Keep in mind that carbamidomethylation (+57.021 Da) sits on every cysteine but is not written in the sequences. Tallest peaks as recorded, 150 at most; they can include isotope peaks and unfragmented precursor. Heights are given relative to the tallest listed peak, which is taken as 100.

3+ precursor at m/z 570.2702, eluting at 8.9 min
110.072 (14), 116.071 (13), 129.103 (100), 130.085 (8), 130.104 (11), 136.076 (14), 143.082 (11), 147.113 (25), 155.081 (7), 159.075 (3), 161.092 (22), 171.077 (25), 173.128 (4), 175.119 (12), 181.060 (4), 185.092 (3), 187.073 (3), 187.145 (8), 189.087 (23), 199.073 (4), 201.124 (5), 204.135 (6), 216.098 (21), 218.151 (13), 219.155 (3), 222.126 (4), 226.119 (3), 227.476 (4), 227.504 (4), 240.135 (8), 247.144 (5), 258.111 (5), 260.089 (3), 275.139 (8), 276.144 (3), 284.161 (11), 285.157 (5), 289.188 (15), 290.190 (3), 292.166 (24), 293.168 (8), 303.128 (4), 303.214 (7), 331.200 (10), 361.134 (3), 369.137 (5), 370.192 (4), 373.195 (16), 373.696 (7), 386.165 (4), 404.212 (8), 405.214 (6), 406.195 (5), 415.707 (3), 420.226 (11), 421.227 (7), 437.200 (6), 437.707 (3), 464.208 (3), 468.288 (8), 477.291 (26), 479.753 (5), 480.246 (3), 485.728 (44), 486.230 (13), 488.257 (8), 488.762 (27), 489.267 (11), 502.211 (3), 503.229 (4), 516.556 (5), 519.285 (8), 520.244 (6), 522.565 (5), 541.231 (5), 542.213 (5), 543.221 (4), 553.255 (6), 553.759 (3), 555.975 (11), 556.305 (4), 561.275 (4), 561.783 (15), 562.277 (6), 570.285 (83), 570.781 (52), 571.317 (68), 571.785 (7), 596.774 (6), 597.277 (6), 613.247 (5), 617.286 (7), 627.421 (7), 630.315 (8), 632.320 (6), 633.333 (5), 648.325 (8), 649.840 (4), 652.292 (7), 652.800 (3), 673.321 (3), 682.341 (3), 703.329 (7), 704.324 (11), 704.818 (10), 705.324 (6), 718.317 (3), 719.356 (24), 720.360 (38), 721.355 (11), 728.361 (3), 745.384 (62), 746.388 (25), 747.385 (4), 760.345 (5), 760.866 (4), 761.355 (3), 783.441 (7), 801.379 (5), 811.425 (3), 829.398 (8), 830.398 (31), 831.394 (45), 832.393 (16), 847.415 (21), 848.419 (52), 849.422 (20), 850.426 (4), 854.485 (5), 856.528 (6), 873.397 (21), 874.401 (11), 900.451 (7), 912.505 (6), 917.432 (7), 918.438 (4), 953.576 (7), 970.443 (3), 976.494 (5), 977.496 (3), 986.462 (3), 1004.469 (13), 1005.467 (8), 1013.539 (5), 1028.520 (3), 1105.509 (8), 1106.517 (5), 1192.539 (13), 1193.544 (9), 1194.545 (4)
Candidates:
  STISQSTSGDPETDRK [almost certain]
Monoisotopic mass: 1707.7911 Da
Matched intensity: 33%
Backbone bonds with an ion: 11 of 15
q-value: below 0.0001
Protein: Eukaryotic translation initiation factor 2A (EIF2A, A0AAA9SB04)
Residues: 521-536
Precursor neutral mass: 1707.789 Da
Stretches of unproven order: S1-T2, S4-Q5, G9-D10, T13-D14
Assignments:
147.113 → y1
303.214 → y2
519.285 → y4
648.325 → y5
745.384 → y6
373.195 → y6(2+)
917.432 → y8
1004.469 → y9
1105.509 → y10
553.255 → y10(2+)
1192.539 → y11
596.774 → y11(2+)
704.324 → y13(2+)
760.866 → y14(2+)
189.087 → b2
129.103 → y1-H2O
130.085 → y1-NH3
630.315 → y5-H2O
728.361 → y6-NH3
986.462 → y9-H2O
652.292 → y12-NH3(2+)
171.077 → b2-H2O
284.161 → b3-H2O
831.394 → b9-H2O
161.092 → a2
260.089 → int SGD
303.128 → int SQS
361.134 → int TSGD
130.104 → y1-H2O+i
373.696 → y6(2+)+i
553.759 → y10(2+)+i
597.277 → y11(2+)+i
746.388 → y6+i
747.385 → y6+2i
832.393 → b9-H2O+i
918.438 → y8+i
1005.467 → y9+i
1106.517 → y10+i
1193.544 → y11+i
1194.545 → y11+2i
Another precursor seems to contribute: YKQSLDDAAK (2+), giving y2 218.151, y3 289.188, b2 292.166, y4 404.212, b3 420.226, y6 632.320, y7 719.356, y8 847.415

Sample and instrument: The analysed material came from Bos taurus. Proteolytic enzyme: trypsin. Fragment spectra were generated by HCD and measured on Q Exactive HF.